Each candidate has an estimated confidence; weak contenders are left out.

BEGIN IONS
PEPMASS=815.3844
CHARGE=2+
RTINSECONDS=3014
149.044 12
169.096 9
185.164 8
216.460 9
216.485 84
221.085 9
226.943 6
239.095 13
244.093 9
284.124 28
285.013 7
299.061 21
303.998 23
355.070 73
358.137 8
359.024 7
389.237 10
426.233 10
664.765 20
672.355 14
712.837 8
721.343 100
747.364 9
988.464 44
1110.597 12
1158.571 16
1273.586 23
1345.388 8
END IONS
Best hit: TSPADGLSDNPADLEK
Estimated probability: 90%
Not ruled out: none
Theoretical neutral mass: 1628.7530 Da
Share of listed intensity explained: 42%
Cleavages seen: 6 of 15
Measured neutral mass: 1628.754 Da
Order not fixed by the main ion series: T1-S2, P3-A4, G6-L7, S8-N10, P11-D13, L14-K16
Labelled peaks: 244.093 (int. ADG); 284.124 (int. PAD); 389.237 (y3); 672.355 (y6); 712.837 (y14-NH3^2+); 721.343 (y14^2+); 988.464 (y9); 1158.571 (y11); 1273.586 (y12)

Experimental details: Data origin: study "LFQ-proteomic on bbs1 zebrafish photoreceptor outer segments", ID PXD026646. Material from Danio rerio was analysed. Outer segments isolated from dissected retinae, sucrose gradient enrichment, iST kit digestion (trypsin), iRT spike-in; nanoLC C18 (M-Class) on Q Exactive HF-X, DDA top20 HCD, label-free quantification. Sample conditions: material: photoreceptor outer segments (retina); genotype: wild type sibling; time: adult, 5 months; extract: sucrose gradient enriched outer segments. The digest was prepared with trypsin. MS/MS fragmentation: HCD.